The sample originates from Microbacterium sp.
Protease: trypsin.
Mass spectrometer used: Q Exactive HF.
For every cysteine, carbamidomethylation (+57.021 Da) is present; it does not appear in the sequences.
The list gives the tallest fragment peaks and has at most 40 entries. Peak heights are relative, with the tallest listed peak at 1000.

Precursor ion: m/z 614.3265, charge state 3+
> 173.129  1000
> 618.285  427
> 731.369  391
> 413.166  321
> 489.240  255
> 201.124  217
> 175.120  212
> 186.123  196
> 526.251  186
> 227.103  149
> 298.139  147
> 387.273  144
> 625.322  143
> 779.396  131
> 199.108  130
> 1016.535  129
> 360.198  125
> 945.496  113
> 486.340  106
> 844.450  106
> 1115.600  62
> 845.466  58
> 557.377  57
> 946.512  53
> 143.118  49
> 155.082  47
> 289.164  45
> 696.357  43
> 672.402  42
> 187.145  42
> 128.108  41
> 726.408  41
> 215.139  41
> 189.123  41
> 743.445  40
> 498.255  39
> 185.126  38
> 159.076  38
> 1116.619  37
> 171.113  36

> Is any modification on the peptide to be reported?
No, none to report.

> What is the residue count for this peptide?
It has 17 residues.

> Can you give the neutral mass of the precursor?
It comes to 1839.958 Da, via (m/z − 1.00728) × 3.

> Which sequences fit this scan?
TVPEADIVATLIEEANR
Conf.: confident

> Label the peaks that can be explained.
175.120 y1 +R, 289.164 y2 +N, 360.198 y3 +A, 489.240 y4 +E, 618.285 y5 +E, 731.369 y6 +I, 844.450 y7 +L, 945.496 y8 +T, 1016.535 y9 +A, 1115.600 y10 +V, 201.124 b2 +TV, 498.255 b5 +PEA, 173.129 a2, 143.118 int(VA-CO), 171.113 int(VA), 187.145 int(TL-CO), 199.108 int(PE-CO), 215.139 int(TL), 227.103 int(PE), 298.139 int(PEA), 413.166 int(PEAD), 526.251 int(PEADI), 625.322 int(PEADIV)

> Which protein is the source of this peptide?
Flavodoxin-dependent (E)-4-hydroxy-3-methylbut-2-enyl-diphosphate synthase (ispG, A0ACD4B218, Microbacterium maritypicum), residues 348 to 364.

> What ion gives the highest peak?
Peak m/z 173.129 -> a2: the first 2 residues (TV), charge 1+, minus CO.